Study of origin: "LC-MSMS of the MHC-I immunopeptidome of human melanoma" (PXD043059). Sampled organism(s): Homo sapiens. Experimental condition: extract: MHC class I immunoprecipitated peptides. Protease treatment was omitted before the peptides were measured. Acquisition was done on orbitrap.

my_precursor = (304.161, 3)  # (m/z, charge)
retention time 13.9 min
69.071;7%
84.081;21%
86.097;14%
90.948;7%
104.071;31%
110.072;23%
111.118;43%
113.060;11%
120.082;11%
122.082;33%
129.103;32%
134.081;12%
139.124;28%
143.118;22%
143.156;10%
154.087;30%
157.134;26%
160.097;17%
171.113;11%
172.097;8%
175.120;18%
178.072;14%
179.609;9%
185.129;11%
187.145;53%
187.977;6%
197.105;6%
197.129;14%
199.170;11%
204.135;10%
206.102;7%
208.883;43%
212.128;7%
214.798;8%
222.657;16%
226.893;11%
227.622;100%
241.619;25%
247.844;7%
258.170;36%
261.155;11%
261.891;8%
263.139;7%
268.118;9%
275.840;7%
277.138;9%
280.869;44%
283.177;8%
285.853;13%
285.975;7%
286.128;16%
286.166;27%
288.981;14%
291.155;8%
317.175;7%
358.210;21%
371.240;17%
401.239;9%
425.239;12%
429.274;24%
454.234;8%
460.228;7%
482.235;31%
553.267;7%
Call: GRMHAPGKG
Confidence: 0.90
Intensity explained: 17%; Bond coverage: 4 of 8; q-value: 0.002; From protein: Small ribosomal subunit protein uS15 (RPS13, P62277); Residues the ladder does not order: G1-H4, K8-G9
Peak assignments: 204.135 is y2, 261.155 is y3, 358.210 is y4, 179.609 is y4^2+, 482.235 is b4, 241.619 is b4^2+, 553.267 is b5, 277.138 is b5^2+, 197.105 is b2-NH3, 317.175 is a3, 454.234 is a4, 84.081 is imm(K-NH3), 110.072 is imm(H)